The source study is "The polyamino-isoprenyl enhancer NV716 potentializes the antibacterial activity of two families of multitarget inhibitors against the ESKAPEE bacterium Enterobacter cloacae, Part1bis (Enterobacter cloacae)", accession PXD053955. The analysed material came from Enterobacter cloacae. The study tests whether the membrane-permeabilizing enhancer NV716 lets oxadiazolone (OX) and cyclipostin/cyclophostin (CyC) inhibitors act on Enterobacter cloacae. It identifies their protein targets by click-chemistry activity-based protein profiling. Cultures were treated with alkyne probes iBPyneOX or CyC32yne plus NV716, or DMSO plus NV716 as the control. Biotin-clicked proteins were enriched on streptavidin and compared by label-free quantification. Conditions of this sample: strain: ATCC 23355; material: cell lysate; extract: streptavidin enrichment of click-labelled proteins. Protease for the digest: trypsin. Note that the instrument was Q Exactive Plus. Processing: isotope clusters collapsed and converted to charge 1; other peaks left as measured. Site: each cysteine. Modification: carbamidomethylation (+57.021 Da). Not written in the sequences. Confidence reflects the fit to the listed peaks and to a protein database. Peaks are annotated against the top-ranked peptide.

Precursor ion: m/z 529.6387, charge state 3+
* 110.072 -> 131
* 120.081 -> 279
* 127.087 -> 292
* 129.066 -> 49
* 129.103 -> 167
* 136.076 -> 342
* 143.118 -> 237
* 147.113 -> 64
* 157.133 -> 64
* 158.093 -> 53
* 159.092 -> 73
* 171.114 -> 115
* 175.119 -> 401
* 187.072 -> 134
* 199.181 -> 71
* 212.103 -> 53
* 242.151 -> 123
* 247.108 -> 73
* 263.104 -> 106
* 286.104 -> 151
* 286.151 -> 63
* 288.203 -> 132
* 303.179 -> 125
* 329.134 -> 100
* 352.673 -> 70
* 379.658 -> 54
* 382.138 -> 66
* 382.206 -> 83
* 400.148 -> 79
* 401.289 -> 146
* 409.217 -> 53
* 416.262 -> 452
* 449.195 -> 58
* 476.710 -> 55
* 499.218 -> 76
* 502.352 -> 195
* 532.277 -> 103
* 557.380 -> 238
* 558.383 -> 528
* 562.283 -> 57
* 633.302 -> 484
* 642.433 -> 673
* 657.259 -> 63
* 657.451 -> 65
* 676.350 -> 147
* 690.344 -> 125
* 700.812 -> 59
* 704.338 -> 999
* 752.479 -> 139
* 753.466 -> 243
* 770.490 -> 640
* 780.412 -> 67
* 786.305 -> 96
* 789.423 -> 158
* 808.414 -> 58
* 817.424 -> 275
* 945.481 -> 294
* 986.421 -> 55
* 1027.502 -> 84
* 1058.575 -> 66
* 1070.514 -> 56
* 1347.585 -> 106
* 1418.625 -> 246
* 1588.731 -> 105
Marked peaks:
175.119,y1
303.179,y2
416.262,y3
642.433,y5
770.490,y6
633.302,b5
704.338,b6
352.673,b6++
817.424,b7
409.217,b7++
945.481,b8
1058.575,b9
158.093,y1-NH3
286.151,y2-NH3
753.466,y6-NH3
242.151,internal LQ
136.076,imm. Y
Best candidate: RYPSEALQLLLQR, 99%
Mods: none
Formula: C71H119N21O20
Calculated mass: 1585.8940 Da
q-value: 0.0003
Order not shown by the fragments: R1-E5